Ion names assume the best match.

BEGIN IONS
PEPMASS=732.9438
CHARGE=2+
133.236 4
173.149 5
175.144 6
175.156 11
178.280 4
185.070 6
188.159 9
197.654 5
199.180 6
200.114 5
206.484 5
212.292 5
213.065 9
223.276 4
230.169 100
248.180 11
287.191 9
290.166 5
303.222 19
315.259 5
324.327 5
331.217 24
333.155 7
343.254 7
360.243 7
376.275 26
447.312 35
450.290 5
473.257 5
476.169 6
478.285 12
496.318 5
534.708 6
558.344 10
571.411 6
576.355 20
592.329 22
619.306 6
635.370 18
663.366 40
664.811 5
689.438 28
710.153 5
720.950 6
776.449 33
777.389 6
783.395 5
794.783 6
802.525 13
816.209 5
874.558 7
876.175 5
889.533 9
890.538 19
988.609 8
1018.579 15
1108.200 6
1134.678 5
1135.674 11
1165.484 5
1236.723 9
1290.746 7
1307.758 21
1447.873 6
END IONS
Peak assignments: [(230.169, "tag ion"), (303.222, "a1"), (331.217, "b1"), (333.155, "internal-FNA"), (376.275, "y1"), (447.312, "y2"), (450.290, "a2"), (478.285, "b2"), (558.344, "y3-H2O"), (576.355, "y3"), (592.329, "b3"), (635.370, "a4"), (663.366, "b4"), (689.438, "y4"), (776.449, "b5"), (802.525, "y5"), (889.533, "b6"), (1018.579, "b7"), (1134.678, "y8")]
Best match: (tmt)-TFNALIEAK(tmt) [high]
Modifications: a TMT 6/10/11-plex tag on the N-terminus and a TMT 6/10/11-plex tag on K9 | Formula: C62[13C]8H115N13[15N]2O18 | Calculated monoisotopic mass: 1463.8754 Da | Share of listed intensity explained: 59% | Bond coverage: 8 of 8 | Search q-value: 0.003 | Neutral mass: 1463.873 Da

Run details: The material is from Mus musculus. Conditions of this sample: strain: C57BL/6J; genotype: wild type. Proteins were subjected to digestion with trypsin. The peptides were measured on Orbitrap Fusion Lumos.